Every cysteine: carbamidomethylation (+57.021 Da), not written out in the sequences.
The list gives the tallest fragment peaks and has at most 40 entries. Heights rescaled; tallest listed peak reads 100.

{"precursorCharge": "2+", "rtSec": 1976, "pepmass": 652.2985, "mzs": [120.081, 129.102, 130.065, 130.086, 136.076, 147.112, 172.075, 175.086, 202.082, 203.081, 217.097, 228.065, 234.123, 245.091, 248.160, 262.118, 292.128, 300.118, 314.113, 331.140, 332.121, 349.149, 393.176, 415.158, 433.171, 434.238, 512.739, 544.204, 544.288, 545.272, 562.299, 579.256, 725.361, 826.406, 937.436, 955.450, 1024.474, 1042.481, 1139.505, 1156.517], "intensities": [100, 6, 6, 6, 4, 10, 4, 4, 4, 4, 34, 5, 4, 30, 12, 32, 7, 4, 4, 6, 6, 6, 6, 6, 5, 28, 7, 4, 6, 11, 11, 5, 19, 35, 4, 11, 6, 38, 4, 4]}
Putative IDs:
1. FNSETYQWTK 0.99
PTMs: none
Molecular formula: C60H82N14O19
Precursor error: -4.3 ppm
Bond coverage: 9 of 9
Protein: Ectoderm-neural cortex protein 1 (ENC1, O14682)
Position in protein: 511-520
Organism: Homo sapiens
Observed mass: 1302.582 Da
Order not fixed by the main ion series: none
Fragment annotation:
mz,ion
147.112,y1
248.160,y2
434.238,y3
562.299,y4
725.361,y5
826.406,y6
955.450,y7
1042.481,y8
1156.517,y9
262.118,b2
349.149,b3
129.102,y1-H2O
130.086,y1-NH3
544.288,y4-H2O
545.272,y4-NH3
937.436,y7-H2O
1024.474,y8-H2O
512.739,y8-H2O^2+
1139.505,y9-NH3
245.091,b2-NH3
331.140,b3-H2O
332.121,b3-NH3
234.123,a2
202.082,int NS
292.128,int YQ
393.176,int TYQ
579.256,int TYQW
120.081,immonium F
136.076,immonium Y

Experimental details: The sample derives from Homo sapiens. Cleavage enzyme: trypsin. MS/MS fragmentation: HCD.